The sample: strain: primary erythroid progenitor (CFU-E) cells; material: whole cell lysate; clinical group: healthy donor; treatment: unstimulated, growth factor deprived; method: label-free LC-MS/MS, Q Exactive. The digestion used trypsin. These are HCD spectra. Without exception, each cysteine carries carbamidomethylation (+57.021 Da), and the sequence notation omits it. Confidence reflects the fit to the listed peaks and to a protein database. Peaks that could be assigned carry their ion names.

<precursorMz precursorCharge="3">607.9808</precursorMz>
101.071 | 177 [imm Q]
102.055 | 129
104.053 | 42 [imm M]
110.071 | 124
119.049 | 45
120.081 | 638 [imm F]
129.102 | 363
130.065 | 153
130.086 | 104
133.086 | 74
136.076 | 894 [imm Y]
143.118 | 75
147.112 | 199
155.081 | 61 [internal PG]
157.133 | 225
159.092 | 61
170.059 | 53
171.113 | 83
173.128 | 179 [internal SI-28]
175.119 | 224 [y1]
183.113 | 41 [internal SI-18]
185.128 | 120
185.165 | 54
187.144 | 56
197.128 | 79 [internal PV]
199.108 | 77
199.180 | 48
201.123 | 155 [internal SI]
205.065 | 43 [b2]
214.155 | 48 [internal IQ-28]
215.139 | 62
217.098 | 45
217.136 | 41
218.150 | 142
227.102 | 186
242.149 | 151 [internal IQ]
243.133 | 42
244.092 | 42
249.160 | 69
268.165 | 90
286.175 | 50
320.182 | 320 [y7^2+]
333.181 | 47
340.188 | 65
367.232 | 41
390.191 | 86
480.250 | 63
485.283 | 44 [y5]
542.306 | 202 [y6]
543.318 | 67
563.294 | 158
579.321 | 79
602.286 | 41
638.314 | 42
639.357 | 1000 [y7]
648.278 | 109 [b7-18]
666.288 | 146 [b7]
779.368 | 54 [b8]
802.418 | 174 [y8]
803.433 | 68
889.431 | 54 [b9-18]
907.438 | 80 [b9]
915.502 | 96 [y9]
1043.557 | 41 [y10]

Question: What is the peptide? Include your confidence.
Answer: M(ox)GGFGSIIQLYPGGGPVR
Reliability: firm

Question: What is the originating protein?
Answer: tRNA (adenine(58)-N(1))-methyltransferase non-catalytic subunit TRM6 (TRMT6, Q9UJA5), residues 221 to 238.

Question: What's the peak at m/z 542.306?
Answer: m/z 542.306 is due to y6, that is, the last 6 residues (GGGPVR), charge 1+.

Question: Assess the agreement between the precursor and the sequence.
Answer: Theory gives m/z 607.9821; the error is then -2.1 ppm.

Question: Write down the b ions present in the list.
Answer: b2, b7, b8 and b9.